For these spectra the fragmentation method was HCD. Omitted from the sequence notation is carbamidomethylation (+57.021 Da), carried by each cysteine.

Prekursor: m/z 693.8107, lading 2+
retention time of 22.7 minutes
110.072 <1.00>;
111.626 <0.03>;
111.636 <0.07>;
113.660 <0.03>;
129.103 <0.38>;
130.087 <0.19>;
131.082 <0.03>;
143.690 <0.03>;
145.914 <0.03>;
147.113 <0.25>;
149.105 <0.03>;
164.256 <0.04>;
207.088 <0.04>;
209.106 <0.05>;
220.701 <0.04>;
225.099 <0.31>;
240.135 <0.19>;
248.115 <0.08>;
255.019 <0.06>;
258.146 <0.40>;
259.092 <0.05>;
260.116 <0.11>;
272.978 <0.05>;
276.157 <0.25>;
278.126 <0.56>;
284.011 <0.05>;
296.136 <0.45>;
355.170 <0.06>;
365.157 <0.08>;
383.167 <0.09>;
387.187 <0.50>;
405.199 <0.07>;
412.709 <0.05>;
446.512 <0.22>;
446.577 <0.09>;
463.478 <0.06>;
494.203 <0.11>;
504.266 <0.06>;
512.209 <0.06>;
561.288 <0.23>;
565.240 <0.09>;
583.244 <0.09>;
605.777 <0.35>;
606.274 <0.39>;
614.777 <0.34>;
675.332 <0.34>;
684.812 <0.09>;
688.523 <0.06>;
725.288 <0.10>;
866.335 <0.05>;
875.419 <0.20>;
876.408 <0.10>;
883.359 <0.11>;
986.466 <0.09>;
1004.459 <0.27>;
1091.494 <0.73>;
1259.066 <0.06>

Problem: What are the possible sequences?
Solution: SAHSEAENGVEEK - 0.99

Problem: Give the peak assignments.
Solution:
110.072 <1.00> immonium H;
111.626 <0.03> n/a;
111.636 <0.07> n/a;
113.660 <0.03> n/a;
129.103 <0.38> y1-H2O;
130.087 <0.19> y1-NH3;
131.082 <0.03> a2;
143.690 <0.03> n/a;
145.914 <0.03> n/a;
147.113 <0.25> y1;
149.105 <0.03> n/a;
164.256 <0.04> n/a;
207.088 <0.04> internal-HS-H2O;
209.106 <0.05> internal-AH;
220.701 <0.04> n/a;
225.099 <0.31> internal-HS;
240.135 <0.19> n/a;
248.115 <0.08> n/a;
255.019 <0.06> n/a;
258.146 <0.40> y2-H2O;
259.092 <0.05> internal-EE;
260.116 <0.11> n/a;
272.978 <0.05> n/a;
276.157 <0.25> y2;
278.126 <0.56> b3-H2O;
284.011 <0.05> n/a;
296.136 <0.45> b3;
355.170 <0.06> n/a;
365.157 <0.08> b4-H2O;
383.167 <0.09> b4;
387.187 <0.50> y3-H2O;
405.199 <0.07> y3;
412.709 <0.05> n/a;
446.512 <0.22> n/a;
446.577 <0.09> n/a;
463.478 <0.06> n/a;
494.203 <0.11> b5-H2O;
504.266 <0.06> y4;
512.209 <0.06> b5;
561.288 <0.23> y5;
565.240 <0.09> b6-H2O;
583.244 <0.09> b6;
605.777 <0.35> y11-H2O^2+;
606.274 <0.39> y11-NH3^2+;
614.777 <0.34> y11^2+;
675.332 <0.34> y6;
684.812 <0.09> precursor-H2O^2+;
688.523 <0.06> n/a;
725.288 <0.10> n/a;
866.335 <0.05> b9-NH3;
875.419 <0.20> y8;
876.408 <0.10> n/a;
883.359 <0.11> b9;
986.466 <0.09> n/a;
1004.459 <0.27> y9;
1091.494 <0.73> y10;
1259.066 <0.06> n/a

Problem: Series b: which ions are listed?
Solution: b3, b4, b5, b6 and b9.

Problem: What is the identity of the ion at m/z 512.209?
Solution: For m/z 512.209, the assignment is b5: the first 5 residues (SAHSE), charge 1+.

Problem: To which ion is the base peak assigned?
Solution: Ion: immonium H. m/z: 110.072. Corresponds to the immonium ion of histidine.

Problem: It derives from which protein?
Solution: GRAM domain-containing protein 2B (GRAMD2B, Q96HH9), residues 26 to 38.